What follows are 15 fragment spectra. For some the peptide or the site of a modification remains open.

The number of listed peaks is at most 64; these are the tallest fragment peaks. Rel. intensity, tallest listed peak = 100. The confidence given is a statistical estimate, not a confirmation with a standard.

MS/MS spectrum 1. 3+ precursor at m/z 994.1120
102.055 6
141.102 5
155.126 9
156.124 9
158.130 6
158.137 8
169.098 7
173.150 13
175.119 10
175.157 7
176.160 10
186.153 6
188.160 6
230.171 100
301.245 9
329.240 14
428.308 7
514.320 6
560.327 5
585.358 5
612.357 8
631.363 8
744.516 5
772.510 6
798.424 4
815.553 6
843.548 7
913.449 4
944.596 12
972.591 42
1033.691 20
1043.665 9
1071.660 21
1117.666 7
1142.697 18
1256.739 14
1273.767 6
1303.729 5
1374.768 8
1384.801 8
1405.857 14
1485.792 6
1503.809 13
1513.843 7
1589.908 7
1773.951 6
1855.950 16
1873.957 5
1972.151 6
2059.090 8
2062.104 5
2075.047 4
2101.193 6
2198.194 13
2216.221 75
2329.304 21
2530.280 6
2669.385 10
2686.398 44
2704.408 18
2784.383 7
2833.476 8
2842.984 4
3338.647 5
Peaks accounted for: y1 = 175.119, y5 = 1033.691, y9 = 1405.857, b1 = 329.240, b2 = 428.308, y11-H3PO4 = 1589.908, b4-H3PO4 = 612.357, b6-H3PO4 = 798.424, b7-H3PO4 = 913.449, a1 = 301.245, tag ion = 230.171
Top candidate: (+229.16)-VVS(+79.97)DADDS(+79.97)DS(+79.97)DAVSDK(+229.16)SGK(+229.16)R [probable]
Protein match: Protein IWS1 homolog (IWS1, Q96ST2)
Neutral mass: 2979.314 Da

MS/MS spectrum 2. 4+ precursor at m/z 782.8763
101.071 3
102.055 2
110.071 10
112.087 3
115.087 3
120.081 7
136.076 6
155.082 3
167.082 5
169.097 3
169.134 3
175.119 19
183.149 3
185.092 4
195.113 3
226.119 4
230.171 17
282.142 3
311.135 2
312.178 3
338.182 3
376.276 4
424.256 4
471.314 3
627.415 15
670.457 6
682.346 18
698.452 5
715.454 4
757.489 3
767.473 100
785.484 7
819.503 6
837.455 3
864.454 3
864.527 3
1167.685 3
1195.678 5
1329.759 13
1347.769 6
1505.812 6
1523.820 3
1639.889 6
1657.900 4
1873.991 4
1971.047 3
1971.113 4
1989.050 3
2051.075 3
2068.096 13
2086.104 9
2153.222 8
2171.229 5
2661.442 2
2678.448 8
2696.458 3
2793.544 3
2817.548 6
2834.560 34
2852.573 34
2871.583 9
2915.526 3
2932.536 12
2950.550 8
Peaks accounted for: y1 = 175.119, y2 = 312.178, y5 = 682.346, b3 = 471.314, b4 = 627.415, b5 = 698.452, b6 = 785.484, y7-H3PO4 = 864.454, y11-H3PO4 = 1329.759, b6-H2O = 767.473, b7-H2O = 864.527, b10-H3PO4 = 1195.678, a5 = 670.457, a6 = 757.489, SP-H2O internal = 167.082, SP internal = 185.092, PP internal = 195.113, imm(H) = 110.071, imm(R-NH3) = 112.087, imm(F) = 120.081, tag ion = 230.171
Top candidate: (+229.16)-GALRASPPS(+79.97)FPSGS(+79.97)PVLRLS(+79.97)PC(+57.02)LHR [possible]; or (+229.16)-GALRASPPSFPS(+79.97)GS(+79.97)PVLRLS(+79.97)PC(+57.02)LHR [unlikely]; or (+229.16)-GALRASPPS(+79.97)FPS(+79.97)GSPVLRLS(+79.97)PC(+57.02)LHR [unlikely]; or (+229.16)-GALRAS(+79.97)PPSFPSGS(+79.97)PVLRLS(+79.97)PC(+57.02)LHR [unlikely]
Neutral mass: 3127.476 Da

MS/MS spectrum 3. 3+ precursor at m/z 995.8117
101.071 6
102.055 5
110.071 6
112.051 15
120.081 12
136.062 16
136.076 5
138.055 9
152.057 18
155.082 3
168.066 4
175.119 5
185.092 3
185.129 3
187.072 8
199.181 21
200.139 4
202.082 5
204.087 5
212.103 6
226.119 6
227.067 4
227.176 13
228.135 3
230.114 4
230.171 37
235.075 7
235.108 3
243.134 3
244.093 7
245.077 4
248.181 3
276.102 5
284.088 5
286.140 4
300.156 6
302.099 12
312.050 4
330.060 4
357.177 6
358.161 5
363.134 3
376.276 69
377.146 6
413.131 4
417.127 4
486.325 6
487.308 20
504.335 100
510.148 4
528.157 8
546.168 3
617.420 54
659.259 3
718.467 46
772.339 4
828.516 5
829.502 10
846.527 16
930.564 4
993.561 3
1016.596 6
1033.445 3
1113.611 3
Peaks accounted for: y1 = 376.276, y2 = 504.335, y3 = 617.420, y4 = 718.467, y5 = 846.527, y6 = 993.561, b2 = 227.176, b7 = 772.339, b9 = 1033.445, y2-H2O = 486.325, y2-NH3 = 487.308, y5-H2O = 828.516, y5-NH3 = 829.502, y7-CH4SO = 1016.596, a2 = 199.181, AL internal = 185.129, GE internal = 187.072, NL-CO internal = 200.139, SN internal = 202.082, QT-H2O internal = 212.103, ED-H2O internal = 227.067, NL internal = 228.135, QT internal = 230.114, SM(+15.99) internal = 235.075, LE internal = 243.134, GDA internal = 244.093, ED internal = 245.077, M(+15.99)Q internal = 276.102, EDG-H2O internal = 284.088, LGD internal = 286.140, DAL internal = 300.156, EDG internal = 302.099, LGDA internal = 357.177, LED internal = 358.161, SM(+15.99)Q internal = 363.134, DFN internal = 377.146, DGED internal = 417.127, imm(Q) = 101.071, imm(E) = 102.055, imm(F) = 120.081, tag ion = 230.171
Top candidate: LLEDGEDFNLGDALDSSNSM(+15.99)QTIQK(+229.16) [probable]
Protein match: Keratin, type I cytoskeletal 18 (KRT18, P05783)
Neutral mass: 2984.413 Da

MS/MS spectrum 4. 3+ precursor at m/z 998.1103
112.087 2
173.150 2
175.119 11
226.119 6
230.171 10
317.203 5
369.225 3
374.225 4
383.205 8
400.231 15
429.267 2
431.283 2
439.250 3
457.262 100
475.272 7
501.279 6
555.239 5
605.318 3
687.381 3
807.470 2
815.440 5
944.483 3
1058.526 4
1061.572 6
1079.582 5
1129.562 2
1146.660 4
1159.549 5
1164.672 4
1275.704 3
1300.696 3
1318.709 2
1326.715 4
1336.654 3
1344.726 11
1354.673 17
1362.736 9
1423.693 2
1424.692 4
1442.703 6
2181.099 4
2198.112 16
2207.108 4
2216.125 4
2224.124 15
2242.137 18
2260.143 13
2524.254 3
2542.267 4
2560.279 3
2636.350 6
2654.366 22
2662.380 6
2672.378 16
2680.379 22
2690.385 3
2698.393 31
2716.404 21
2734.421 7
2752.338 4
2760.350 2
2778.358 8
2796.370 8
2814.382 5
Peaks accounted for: y1 = 175.119, y3 = 400.231, y4 = 501.279, y6 = 687.381, y7 = 815.440, y8 = 944.483, y9 = 1058.526, y10 = 1129.562, y12 = 1354.673, b1 = 317.203, b2 = 374.225, b3 = 555.239, y3-NH3 = 383.205, y12-H2O = 1336.654, y13-H3PO4 = 1423.693, b3-H3PO4 = 457.262, b6-H3PO4 = 807.470, b9-H3PO4 = 1079.582, b9-H2O = 1159.549, imm(R-NH3) = 112.087, tag ion = 230.171, y13-H3PO4 13C = 1424.692
Top candidate: (+229.16)-SGT(+79.97)PPRQGSIT(+79.97)S(+79.97)PQANEQSVTPQR [likely]; or (+229.16)-SGT(+79.97)PPRQGS(+79.97)ITS(+79.97)PQANEQSVTPQR [unlikely]
Protein match: Serine/arginine repetitive matrix protein 2 (SRRM2, Q9UQ35)
Neutral mass: 2991.309 Da

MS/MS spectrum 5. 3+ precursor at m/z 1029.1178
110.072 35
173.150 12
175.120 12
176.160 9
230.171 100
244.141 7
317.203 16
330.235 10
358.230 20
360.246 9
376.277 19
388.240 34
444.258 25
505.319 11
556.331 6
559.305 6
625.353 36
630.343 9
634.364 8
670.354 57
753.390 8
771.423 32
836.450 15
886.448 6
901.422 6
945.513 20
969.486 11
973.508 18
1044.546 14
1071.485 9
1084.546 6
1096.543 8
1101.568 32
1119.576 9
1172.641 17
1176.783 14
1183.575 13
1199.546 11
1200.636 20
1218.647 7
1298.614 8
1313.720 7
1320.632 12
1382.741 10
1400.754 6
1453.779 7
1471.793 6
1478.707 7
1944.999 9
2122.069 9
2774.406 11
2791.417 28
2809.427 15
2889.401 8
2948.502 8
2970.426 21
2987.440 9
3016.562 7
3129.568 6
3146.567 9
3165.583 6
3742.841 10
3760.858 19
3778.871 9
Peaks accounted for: y1 = 175.120, b1 = 317.203, b2 = 388.240, b4 = 556.331, b8 = 1071.485, b10 = 1199.546, b11 = 1298.614, y2-H3PO4 = 244.141, y4-H3PO4 = 444.258, y6-H3PO4 = 670.354, b5-H3PO4 = 625.353, b7-H3PO4 = 836.450, b8-H3PO4 = 973.508, b9-H3PO4 = 1044.546, b10-H3PO4 = 1101.568, b11-H3PO4 = 1200.636, b12-H3PO4 = 1313.720, b13-H3PO4 = 1400.754, b14-H3PO4 = 1471.793, a2 = 360.246, imm(H) = 110.072, tag ion = 230.171
Top candidate: (+229.16)-SAPAS(+79.97)PNHAGVLSAHSSGAQT(+79.97)PESLS(+79.97)R [possible]; or (+229.16)-SAPAS(+79.97)PNHAGVLSAHS(+79.97)SGAQTPESLS(+79.97)R [unlikely]; or (+229.16)-SAPAS(+79.97)PNHAGVLSAHSS(+79.97)GAQTPESLS(+79.97)R [unlikely]; or (+229.16)-SAPAS(+79.97)PNHAGVLSAHSSGAQT(+79.97)PES(+79.97)LSR [unlikely]
Protein match: Forkhead box protein K2 (FOXK2, Q01167)
Neutral mass: 3084.332 Da

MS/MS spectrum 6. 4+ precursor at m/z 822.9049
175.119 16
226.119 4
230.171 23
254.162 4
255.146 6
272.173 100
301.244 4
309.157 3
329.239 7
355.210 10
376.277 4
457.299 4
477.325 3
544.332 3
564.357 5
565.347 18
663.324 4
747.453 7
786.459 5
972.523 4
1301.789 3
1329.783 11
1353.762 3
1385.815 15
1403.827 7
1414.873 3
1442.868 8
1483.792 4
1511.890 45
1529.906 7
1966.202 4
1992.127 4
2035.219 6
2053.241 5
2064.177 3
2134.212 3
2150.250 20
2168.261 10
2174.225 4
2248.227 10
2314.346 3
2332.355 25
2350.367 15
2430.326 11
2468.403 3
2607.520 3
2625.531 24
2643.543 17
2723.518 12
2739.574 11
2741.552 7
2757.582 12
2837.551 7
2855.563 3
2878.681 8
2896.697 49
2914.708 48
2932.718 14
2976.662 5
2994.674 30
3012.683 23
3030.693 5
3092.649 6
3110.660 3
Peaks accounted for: y1 = 175.119, y2 = 272.173, y5 = 663.324, b1 = 329.239, b2 = 457.299, b3 = 544.332, b5 = 786.459, b7 = 972.523, b8 = 1329.783, b9 = 1442.868, b12 = 2064.177, y2-H2O = 254.162, y2-NH3 = 255.146, y3-H3PO4 = 355.210, y5-H3PO4 = 565.347, b10-H3PO4 = 1511.890, b12-H3PO4 = 1966.202, b14-H3PO4 = 2248.227, a1 = 301.244, a8 = 1301.789, a9 = 1414.873, tag ion = 230.171
Top candidate: (+229.16)-VQSLEGEK(+229.16)LS(+79.97)PK(+229.16)S(+79.97)DIS(+79.97)PLT(+79.97)PR [probable]
Protein match: Microtubule-associated protein 1B (MAP1B, P46821)
Neutral mass: 3287.590 Da

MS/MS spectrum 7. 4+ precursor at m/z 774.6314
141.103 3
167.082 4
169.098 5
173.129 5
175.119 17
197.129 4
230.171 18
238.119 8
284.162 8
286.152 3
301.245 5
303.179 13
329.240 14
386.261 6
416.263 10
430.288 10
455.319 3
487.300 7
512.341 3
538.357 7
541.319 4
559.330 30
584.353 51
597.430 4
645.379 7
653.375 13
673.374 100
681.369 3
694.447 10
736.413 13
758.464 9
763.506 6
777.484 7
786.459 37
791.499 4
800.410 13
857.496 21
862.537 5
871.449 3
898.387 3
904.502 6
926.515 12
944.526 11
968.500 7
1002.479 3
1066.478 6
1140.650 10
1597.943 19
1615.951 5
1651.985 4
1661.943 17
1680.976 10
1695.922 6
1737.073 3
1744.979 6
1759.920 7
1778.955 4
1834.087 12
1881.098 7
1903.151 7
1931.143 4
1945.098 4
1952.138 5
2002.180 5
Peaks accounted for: y1 = 175.119, y2 = 303.179, y3 = 416.263, y4 = 487.300, y5 = 584.353, y7 = 898.387, y9 = 1066.478, b1 = 329.240, b2 = 430.288, b3 = 559.330, b4 = 673.374, b5 = 786.459, b6 = 857.496, b7 = 944.526, y2-NH3 = 286.152, y6-H3PO4 = 653.375, y7-H3PO4 = 800.410, y8-H3PO4 = 871.449, y9-H3PO4 = 968.500, y9-CH4SO = 1002.479, y14-H3PO4 = 1759.920, b3-H2O = 541.319, b7-H2O = 926.515, b9-H3PO4 = 1140.650, b12-H3PO4 = 1651.985, a1 = 301.245, a4 = 645.379, a5 = 758.464, PA-CO internal = 141.103, PA internal = 169.098, PK(+229.16) internal = 455.319, PK(+229.16)G internal = 512.341, tag ion = 230.171
Top candidate: (+229.16)-VTENLASLT(+79.97)PK(+229.16)GLS(+79.97)PAM(+15.99)S(+79.97)PALQR [probable]
Protein match: Splicing factor ESS-2 homolog (ESS2, Q96DF8)
Neutral mass: 3094.496 Da

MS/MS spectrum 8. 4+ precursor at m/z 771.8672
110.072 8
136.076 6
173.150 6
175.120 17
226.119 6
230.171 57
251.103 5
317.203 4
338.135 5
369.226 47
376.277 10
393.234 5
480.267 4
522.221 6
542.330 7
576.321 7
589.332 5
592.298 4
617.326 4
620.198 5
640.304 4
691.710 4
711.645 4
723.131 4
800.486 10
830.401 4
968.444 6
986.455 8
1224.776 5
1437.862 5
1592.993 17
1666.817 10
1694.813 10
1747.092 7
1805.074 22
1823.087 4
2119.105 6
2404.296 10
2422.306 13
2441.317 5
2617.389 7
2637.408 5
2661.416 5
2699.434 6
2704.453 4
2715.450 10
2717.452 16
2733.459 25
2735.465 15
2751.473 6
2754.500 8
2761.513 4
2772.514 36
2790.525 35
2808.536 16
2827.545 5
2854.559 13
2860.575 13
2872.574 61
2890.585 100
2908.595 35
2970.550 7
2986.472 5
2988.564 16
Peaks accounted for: y1 = 175.120, y3 = 369.226, b1 = 393.234, b2 = 480.267, b3 = 617.326, y10-H3PO4 = 1592.993, y12-H3PO4 = 1805.074, b6-H3PO4 = 830.401, a3 = 589.332, imm(H) = 110.072, imm(Y) = 136.076, tag ion = 230.171
Top candidate: (+229.16)-YSHS(+79.97)GSSS(+79.97)PDTK(+229.16)VK(+229.16)PET(+79.97)PPR [unlikely]; or (+229.16)-YSHSGS(+79.97)SS(+79.97)PDTK(+229.16)VK(+229.16)PET(+79.97)PPR [unlikely]; or (+229.16)-YSHSGSS(+79.97)S(+79.97)PDTK(+229.16)VK(+229.16)PET(+79.97)PPR [unlikely]
Neutral mass: 3083.440 Da

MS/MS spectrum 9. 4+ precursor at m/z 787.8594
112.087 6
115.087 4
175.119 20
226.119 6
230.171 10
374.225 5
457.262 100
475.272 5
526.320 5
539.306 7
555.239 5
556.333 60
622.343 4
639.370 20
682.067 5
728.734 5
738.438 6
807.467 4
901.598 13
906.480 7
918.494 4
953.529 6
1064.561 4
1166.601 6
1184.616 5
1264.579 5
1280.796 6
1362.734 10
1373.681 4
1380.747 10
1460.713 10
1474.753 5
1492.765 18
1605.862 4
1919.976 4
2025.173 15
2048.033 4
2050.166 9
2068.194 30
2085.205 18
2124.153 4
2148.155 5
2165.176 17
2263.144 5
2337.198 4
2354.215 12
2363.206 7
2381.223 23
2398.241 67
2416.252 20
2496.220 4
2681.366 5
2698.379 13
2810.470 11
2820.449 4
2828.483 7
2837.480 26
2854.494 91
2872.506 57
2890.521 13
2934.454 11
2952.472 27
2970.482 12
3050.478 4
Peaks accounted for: y1 = 175.119, y4 = 556.333, b2 = 374.225, b3 = 555.239, y4-NH3 = 539.306, y5-H3PO4 = 639.370, y6-H3PO4 = 738.438, y8-H3PO4 = 953.529, y13-H3PO4 = 1492.765, y22-H3PO4 = 2496.220, b3-H3PO4 = 457.262, b6-H3PO4 = 807.467, b11-H2O = 1373.681, b12-H3PO4 = 1460.713, imm(R-NH3) = 112.087, tag ion = 230.171
Top candidate: (+229.16)-SGT(+79.97)PPRQGSITS(+79.97)PQANEQSVT(+79.97)PQRR [possible]; or (+229.16)-SGT(+79.97)PPRQGS(+79.97)ITSPQANEQSVT(+79.97)PQRR [unlikely]; or (+229.16)-SGT(+79.97)PPRQGSIT(+79.97)SPQANEQSVT(+79.97)PQRR [unlikely]
Protein match: Serine/arginine repetitive matrix protein 2 (SRRM2, Q9UQ35)
Neutral mass: 3147.408 Da

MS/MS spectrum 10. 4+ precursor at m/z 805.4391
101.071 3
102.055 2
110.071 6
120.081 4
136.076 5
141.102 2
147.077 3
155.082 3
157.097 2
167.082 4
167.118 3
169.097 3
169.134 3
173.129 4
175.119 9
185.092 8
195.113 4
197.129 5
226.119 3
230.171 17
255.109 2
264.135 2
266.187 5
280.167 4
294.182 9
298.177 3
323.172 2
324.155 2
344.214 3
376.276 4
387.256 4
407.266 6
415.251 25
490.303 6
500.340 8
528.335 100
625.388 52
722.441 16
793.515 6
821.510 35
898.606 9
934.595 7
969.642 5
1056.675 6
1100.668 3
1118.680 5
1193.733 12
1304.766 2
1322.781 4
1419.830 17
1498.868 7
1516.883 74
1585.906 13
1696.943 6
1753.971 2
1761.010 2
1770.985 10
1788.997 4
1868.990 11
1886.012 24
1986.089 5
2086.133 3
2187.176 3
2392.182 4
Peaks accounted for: y1 = 175.119, y6 = 898.606, y7 = 969.642, y8 = 1056.675, y9 = 1193.733, y10 = 1322.781, y11 = 1419.830, y12 = 1516.883, y15 = 1788.997, b1 = 344.214, b2 = 415.251, b3 = 528.335, b4 = 625.388, b5 = 722.441, b6 = 821.510, b7 = 934.595, y10-H2O = 1304.766, y12-H2O = 1498.868, y13-H2O = 1585.906, y15-H2O = 1770.985, y16-H2O = 1886.012, y18-H3PO4 = 2086.133, y19-H3PO4 = 2187.176, b9-H3PO4 = 1118.680, a2 = 387.256, a3 = 500.340, a6 = 793.515, AP-CO internal = 141.102, SP-CO internal = 157.097, SP-H2O internal = 167.082, PP-CO internal = 167.118, AP internal = 169.097, PV-CO internal = 169.134, SP internal = 185.092, PP internal = 195.113, PV internal = 197.129, PPV internal = 294.182, PPE internal = 324.155, LPPV internal = 407.266, imm(Q) = 101.071, imm(E) = 102.055, imm(H) = 110.071, tag ion = 230.171
Top candidate: (+229.16)-NALPPVLTT(+79.97)VN(+0.98)GQSPPEHSAPAK(+229.16)VVR [probable]
Protein match: La-related protein 1 (LARP1, Q6PKG0)
Neutral mass: 3217.727 Da

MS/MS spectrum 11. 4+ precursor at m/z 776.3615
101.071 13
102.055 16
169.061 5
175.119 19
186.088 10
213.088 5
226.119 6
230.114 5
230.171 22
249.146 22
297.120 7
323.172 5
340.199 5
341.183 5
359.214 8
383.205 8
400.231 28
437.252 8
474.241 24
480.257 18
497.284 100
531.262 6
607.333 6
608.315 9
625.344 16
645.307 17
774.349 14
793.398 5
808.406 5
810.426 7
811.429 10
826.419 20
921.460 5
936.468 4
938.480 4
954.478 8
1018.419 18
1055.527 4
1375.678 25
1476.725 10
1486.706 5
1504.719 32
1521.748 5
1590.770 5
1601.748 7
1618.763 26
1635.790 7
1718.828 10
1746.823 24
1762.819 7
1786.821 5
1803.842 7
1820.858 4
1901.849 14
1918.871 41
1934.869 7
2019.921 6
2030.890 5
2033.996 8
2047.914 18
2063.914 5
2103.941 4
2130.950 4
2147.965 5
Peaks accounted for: -
Top candidate: not identified
Neutral mass: 3101.417 Da

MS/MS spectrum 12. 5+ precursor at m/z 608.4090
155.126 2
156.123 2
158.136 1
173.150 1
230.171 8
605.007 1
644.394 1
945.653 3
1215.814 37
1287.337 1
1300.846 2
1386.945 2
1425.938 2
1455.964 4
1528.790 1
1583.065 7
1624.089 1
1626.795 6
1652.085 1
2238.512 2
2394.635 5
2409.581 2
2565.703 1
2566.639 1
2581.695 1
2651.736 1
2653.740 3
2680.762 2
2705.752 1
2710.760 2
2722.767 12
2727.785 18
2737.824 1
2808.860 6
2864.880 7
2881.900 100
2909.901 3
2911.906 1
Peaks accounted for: y7 = 1386.945, y9 = 1583.065, y12 = 2394.635, b5 = 644.394, b8 = 1455.964, b10 = 1652.085, b15 = 2565.703, a10 = 1624.089, parent-NH3^5 = 605.007, tag ion = 230.171
Top candidate: AGGTK(+229.16)PK(+229.16)K(+229.16)PVGAAK(+229.16)K(+229.16)PK(+229.16) [probable]
Protein match: Histone H1.2 (H1-2, P16403)
Neutral mass: 3037.009 Da

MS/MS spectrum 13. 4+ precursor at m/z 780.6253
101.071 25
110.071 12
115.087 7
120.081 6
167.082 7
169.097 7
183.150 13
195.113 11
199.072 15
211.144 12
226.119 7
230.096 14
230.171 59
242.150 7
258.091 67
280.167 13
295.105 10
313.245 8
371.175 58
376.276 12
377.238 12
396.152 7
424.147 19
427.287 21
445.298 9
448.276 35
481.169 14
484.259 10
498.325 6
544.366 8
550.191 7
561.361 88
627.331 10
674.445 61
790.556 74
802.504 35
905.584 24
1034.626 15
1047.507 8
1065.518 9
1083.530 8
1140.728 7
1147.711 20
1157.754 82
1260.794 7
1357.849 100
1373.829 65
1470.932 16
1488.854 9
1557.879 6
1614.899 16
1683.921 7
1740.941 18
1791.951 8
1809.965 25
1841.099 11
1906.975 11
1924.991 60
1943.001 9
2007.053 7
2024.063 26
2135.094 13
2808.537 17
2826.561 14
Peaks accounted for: y7 = 1157.754, y9 = 1373.829, y10 = 1488.854, b1 = 377.238, b2 = 448.276, b3 = 561.361, b4 = 674.445, b5 = 802.504, y7-NH3 = 1140.728, y11-H3PO4 = 1557.879, y12-H3PO4 = 1614.899, imm(Q) = 101.071, imm(F) = 120.081, tag ion = 230.171
Top candidate: (+229.16)-FALLQVDS(+79.97)GS(+79.97)GS(+79.97)DSEPGK(+229.16)GK(+229.16)GR [probable]
Protein match: G kinase-anchoring protein 1 (GKAP1, Q5VSY0)
Neutral mass: 3118.472 Da

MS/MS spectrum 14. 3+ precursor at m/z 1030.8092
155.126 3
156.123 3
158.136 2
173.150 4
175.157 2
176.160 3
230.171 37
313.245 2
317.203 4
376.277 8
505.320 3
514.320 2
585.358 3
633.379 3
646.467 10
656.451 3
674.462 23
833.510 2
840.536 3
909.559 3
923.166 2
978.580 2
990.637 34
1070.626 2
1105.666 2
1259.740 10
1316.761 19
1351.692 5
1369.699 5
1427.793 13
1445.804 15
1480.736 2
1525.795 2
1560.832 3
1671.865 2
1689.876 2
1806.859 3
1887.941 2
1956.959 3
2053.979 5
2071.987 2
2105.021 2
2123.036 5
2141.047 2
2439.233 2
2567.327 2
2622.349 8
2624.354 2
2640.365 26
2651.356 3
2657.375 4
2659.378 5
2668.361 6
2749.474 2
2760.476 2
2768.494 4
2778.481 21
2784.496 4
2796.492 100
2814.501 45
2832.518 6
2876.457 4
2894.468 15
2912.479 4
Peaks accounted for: y1 = 376.277, y2 = 505.320, y3 = 633.379, y4 = 990.637, y5 = 1105.666, y7 = 1259.740, y8 = 1316.761, y9 = 1445.804, y10 = 1560.832, y11 = 1689.876, b1 = 317.203, b2 = 674.462, y9-H2O = 1427.793, y11-H2O = 1671.865, y13-H3PO4 = 1887.941, b2-H2O = 656.451, b4-H3PO4 = 840.536, a2 = 646.467, tag ion = 230.171
Top candidate: (+229.16)-SK(+229.16)PS(+79.97)S(+79.97)S(+79.97)EEDEGPGDK(+229.16)QEK(+229.16) [confident]
Protein match: DNA repair protein complementing XP-C cells (XPC, Q01831)
Neutral mass: 3089.406 Da

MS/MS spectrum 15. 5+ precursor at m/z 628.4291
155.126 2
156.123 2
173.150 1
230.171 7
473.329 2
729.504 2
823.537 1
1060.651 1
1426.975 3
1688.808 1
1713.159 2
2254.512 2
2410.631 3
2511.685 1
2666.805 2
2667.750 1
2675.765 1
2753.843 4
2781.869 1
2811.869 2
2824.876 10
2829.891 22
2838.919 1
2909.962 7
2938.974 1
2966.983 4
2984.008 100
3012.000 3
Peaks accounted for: y2 = 473.329, y7 = 1426.975, tag ion = 230.171
Top candidate: (+229.16)-AVK(+229.16)PK(+229.16)AAK(+229.16)PK(+229.16)AAK(+229.16)PK(+229.16) with an M+1 precursor [possible]
Neutral mass: 3137.109 Da (M+1 peak)

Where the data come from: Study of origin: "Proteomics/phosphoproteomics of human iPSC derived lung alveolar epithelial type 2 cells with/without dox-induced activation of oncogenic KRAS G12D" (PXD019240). Biological source: Homo sapiens. Peptides were produced with trypsin as the protease. For these measurements the instrument was Q Exactive HF-X. Fragments with a clear isotope pattern were recalculated as singly charged ions.